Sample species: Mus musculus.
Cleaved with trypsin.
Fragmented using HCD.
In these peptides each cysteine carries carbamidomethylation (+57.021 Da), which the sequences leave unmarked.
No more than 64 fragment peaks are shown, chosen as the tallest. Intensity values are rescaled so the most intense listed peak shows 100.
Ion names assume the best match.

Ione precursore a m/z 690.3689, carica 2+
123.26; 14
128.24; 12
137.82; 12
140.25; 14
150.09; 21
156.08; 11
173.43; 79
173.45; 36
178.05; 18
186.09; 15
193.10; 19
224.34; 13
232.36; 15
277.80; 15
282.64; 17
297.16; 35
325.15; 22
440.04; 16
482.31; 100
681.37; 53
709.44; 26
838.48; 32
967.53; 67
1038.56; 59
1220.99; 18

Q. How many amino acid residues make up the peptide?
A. 13 residues.

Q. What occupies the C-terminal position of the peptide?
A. R, that is, arginine.

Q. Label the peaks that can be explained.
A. y4 = 482.31, y6 +NL = 709.44, y7 +E = 838.48, y8 +E = 967.53, y9 +A = 1038.56, b2 +QG = 186.09, b4-NH3 = 325.15, precursor-H2O 2+ = 681.37

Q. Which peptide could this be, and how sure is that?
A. QGGVAEENLPPIR, probability 99%